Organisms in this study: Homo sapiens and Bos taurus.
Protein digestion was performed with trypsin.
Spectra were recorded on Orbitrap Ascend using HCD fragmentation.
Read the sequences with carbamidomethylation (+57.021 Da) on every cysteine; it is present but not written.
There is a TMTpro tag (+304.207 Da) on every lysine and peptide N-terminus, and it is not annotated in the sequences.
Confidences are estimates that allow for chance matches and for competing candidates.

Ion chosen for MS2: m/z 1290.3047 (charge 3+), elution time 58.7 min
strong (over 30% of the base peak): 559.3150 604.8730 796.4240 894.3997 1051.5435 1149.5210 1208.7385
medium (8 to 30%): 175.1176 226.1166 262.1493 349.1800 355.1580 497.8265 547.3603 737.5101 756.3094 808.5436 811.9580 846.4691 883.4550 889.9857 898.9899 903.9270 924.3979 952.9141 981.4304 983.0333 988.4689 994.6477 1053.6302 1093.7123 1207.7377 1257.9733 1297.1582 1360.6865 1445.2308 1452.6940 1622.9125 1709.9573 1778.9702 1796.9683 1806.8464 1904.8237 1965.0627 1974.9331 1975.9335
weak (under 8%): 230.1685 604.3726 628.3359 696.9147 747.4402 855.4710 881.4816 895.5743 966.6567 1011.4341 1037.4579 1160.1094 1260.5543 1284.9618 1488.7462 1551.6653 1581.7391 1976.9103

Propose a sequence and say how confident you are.
KASVVDPSTESSPAPQEGSEQPASPAS[Phospho]PLSSR (confident)

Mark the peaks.
175.12  y1
262.15  y2
349.18  y3
559.32  y5
894.40  y8
981.43  y9
1149.52  y11
1904.82  y18
952.91  y18++
737.51  b1
808.54  b2
895.57  b3
994.65  b4
497.83  b4++
1093.71  b5
547.36  b5++
1208.74  b6
604.87  b6++
696.91  b8++
747.44  b9++
1622.91  b10
811.96  b10++
855.47  b11++
1796.97  b12
898.99  b12++
1965.06  b14
983.03  b14++
1160.11  b17++
1360.69  b21++
628.34  y6-H3PO4
796.42  y8-H3PO4
883.46  y9-H3PO4
1051.54  y11-H3PO4
1260.55  y12-NH3
1452.69  y15-H3PO4
1581.74  y16-H3PO4
1806.85  y18-H3PO4
903.93  y18-H3PO4++
1974.93  y20-H3PO4
846.47  b11-H2O++
1778.97  b12-H2O
889.99  b12-H2O++
966.66  a4
226.12  PQ internal
355.16  PQE internal
1975.93  y20-H3PO4 isotope

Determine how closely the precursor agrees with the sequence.
From the calculated m/z, 1290.3081, an error of -2.6 ppm follows.